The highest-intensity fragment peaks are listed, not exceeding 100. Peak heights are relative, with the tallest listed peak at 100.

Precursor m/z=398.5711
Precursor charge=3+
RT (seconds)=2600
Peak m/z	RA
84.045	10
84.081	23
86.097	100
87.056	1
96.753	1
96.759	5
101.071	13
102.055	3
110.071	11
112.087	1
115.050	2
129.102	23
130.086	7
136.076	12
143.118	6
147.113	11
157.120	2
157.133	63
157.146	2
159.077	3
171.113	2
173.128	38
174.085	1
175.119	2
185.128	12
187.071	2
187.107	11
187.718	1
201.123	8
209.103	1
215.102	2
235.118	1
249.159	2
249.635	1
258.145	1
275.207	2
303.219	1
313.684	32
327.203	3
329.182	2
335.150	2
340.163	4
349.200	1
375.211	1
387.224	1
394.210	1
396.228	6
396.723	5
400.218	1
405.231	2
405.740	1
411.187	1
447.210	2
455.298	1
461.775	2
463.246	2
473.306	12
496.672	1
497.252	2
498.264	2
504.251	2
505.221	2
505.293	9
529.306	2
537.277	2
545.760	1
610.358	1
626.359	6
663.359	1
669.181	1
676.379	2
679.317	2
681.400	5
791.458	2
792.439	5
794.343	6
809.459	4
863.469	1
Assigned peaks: 147.113 [y1] | 275.207 [y2] | 473.306 [y4] | 610.358 [y5] | 681.400 [y6] | 809.459 [y7] | 405.231 [y7(2+)] | 461.775 [y8(2+)] | 505.293 [y9(2+)] | 185.128 [b2] | 129.102 [y1-H2O] | 130.086 [y1-NH3] | 455.298 [y4-H2O] | 791.458 [y7-H2O] | 792.439 [y7-NH3] | 396.228 [y7-H2O(2+)] | 396.723 [y7-NH3(2+)] | 157.133 [a2] | 173.128 [int. LS-CO] | 201.123 [int. LS] | 209.103 [int. AH] | 235.118 [int. HP] | 327.203 [int. PTK] | 329.182 [int. SIQ] | 400.218 [int. SIQA] | 84.045 [Imm-Q-NH3] | 84.081 [Imm-K-NH3] | 86.097 [Imm-L/I] | 101.071 [Imm-Q] | 110.071 [Imm-H]
Best hit: ALSIQAHPTKK (confidence 0.99)
PTMs: none; Elemental formula: C53H92N16O15; Calculated mass: 1192.6928 Da; Share of listed intensity explained: 72%; Bond coverage: 8 of 10; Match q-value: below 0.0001; Observed mass: 1192.691 Da; Order taken from the database: A1-L2, P8-T9

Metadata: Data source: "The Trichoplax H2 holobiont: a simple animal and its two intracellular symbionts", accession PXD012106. The analysed material came from Trichoplax sp. H2. Experimental condition: material: whole animals. Protein cleavage by trypsin. Fragmentation by HCD; spectra measured on Q Exactive.